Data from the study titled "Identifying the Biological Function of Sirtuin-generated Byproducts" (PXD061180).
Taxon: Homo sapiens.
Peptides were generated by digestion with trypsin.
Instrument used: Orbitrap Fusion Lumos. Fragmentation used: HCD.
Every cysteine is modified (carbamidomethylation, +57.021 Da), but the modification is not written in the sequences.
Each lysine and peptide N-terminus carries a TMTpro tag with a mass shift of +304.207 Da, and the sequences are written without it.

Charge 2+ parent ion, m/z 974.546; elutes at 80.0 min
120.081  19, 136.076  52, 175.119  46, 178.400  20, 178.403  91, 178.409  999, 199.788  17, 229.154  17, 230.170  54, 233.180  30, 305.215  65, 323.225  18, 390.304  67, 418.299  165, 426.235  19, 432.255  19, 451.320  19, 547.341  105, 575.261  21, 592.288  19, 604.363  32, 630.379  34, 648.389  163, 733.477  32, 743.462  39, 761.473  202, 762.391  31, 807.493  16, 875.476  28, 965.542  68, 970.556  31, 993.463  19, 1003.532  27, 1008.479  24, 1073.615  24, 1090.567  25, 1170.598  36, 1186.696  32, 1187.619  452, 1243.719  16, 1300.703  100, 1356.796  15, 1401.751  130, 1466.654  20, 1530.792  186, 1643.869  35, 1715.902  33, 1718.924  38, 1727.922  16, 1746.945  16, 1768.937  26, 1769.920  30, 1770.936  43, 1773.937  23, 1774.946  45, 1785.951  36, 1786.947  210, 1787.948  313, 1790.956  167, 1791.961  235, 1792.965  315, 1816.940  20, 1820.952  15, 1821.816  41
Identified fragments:
y1	175.119
y4	432.255
y5	592.288
y7	762.391
y8	875.476
y9	1003.532
y10	1090.567
y11	1187.619
y12	1300.703
y13	1401.751
y14	1530.792
b1	418.299
b2	547.341
b3	648.389
b4	761.473
b7	1073.615
b8	1186.696
b9	1243.719
b10	1356.796
y5-NH3	575.261
y11-NH3	1170.598
b3-H2O	630.379
b4-H2O	743.462
b13-NH3	1643.869
a1	390.304
a4	733.477
prec-H2O++	965.542
internal LPSQ	426.235
cleaved tag	305.215
Proposed peptide: LETLPSQLGLCSGLR, secure, 99%
Backbone bonds with an ion: 12 of 14; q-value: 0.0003; Source protein: Volume-regulated anion channel subunit LRRC8E (LRRC8E, Q6NSJ5); Position in protein: 665-679; Taxon: Homo sapiens; Measured neutral mass: 1947.077 Da; Order taken from the database: S12-L14